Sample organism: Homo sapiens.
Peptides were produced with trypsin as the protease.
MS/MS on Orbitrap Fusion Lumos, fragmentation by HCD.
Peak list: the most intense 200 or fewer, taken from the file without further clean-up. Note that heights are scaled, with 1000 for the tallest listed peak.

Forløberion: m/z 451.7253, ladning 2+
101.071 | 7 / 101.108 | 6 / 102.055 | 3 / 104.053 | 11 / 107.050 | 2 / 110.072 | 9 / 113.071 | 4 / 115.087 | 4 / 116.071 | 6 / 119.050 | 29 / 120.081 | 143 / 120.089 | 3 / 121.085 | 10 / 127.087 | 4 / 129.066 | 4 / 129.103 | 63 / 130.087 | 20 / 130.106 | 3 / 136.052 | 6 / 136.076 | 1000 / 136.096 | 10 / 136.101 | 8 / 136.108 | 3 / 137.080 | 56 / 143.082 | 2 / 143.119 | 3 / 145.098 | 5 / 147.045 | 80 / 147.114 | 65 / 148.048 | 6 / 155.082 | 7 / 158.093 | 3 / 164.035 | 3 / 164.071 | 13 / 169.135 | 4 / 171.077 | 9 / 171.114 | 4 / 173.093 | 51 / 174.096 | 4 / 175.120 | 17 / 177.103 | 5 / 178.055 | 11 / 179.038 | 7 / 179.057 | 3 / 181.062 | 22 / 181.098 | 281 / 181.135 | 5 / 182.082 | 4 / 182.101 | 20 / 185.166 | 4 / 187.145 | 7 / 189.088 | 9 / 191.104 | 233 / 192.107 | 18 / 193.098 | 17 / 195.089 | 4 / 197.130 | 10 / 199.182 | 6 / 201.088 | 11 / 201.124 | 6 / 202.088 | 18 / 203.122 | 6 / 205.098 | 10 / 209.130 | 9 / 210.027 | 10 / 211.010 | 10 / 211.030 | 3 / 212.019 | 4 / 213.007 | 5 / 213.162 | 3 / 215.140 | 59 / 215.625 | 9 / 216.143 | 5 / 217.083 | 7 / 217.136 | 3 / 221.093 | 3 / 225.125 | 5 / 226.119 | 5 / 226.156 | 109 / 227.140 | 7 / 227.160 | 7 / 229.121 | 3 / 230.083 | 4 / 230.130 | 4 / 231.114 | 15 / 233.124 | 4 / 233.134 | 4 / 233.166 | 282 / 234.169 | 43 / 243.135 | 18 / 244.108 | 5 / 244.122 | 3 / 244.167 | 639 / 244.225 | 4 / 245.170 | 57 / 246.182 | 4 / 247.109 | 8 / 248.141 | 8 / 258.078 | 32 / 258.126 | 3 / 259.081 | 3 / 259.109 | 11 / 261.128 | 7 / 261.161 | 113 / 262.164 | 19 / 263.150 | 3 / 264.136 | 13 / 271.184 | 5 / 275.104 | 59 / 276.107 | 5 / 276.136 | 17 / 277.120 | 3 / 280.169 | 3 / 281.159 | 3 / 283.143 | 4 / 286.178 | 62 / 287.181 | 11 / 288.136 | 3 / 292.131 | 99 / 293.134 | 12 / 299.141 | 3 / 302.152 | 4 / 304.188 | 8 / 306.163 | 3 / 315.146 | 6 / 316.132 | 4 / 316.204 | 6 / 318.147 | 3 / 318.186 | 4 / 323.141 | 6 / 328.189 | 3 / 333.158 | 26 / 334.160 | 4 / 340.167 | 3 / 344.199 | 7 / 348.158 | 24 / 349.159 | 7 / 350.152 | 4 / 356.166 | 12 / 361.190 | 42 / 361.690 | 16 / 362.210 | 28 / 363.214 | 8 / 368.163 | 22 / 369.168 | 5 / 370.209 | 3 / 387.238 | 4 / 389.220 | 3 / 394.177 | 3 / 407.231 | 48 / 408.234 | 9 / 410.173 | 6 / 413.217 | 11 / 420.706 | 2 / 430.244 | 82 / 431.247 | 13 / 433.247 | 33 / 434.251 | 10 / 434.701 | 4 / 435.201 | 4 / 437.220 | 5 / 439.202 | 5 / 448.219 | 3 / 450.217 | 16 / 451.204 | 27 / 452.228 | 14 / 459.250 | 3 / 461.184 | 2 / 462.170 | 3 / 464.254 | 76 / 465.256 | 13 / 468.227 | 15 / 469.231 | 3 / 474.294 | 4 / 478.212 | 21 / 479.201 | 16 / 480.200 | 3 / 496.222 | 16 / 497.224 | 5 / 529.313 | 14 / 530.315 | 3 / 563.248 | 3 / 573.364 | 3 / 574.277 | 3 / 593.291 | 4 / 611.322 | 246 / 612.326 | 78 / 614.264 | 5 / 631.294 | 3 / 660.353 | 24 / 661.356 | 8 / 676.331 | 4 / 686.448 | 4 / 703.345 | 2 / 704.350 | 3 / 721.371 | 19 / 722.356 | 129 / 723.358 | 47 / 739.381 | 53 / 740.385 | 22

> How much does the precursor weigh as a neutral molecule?
Neutral mass: 901.436 Da; formula: (m/z − 1.00728) × 2.

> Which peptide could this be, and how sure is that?
YQFGYPK (secure, 99%)

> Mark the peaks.
y1 147.114 | y2 244.167 | y3 407.231 | y4 464.254 | y5 611.322 | y5(2+) 306.163 | y6 739.381 | b2 292.131 | b3 439.202 | b4 496.222 | y1-H2O 129.103 | y1-NH3 130.087 | y2-H2O 226.156 | y2-NH3 227.140 | y3-H2O 389.220 | y6-NH3 722.356 | b2-NH3 275.104 | b4-H2O 478.212 | b4-NH3 479.201 | a2 264.136 | a4 468.227 | internal FG-CO 177.103 | internal GY-CO 193.098 | internal FG 205.098 | internal GY 221.093 | internal QF-CO 248.141 | internal QF 276.136 | internal GYP 318.147 | internal QFG 333.158 | internal FGY 368.163 | immonium Q 101.071 | immonium K 101.108 | immonium F 120.081 | immonium Y 136.076 | immonium F M+1 121.085 | y1-H2O M+1 130.106 | y2-H2O M+1 227.160 | y2 M+1 245.170 | b2-NH3 M+1 276.107 | b2 M+1 293.134 | internal QFG M+1 334.160 | internal FGY M+1 369.168 | y3 M+1 408.234 | y4 M+1 465.256 | a4 M+1 469.231 | b4-NH3 M+1 480.200 | b4 M+1 497.224 | y5 M+1 612.326 | y6-NH3 M+1 723.358 | y6 M+1 740.385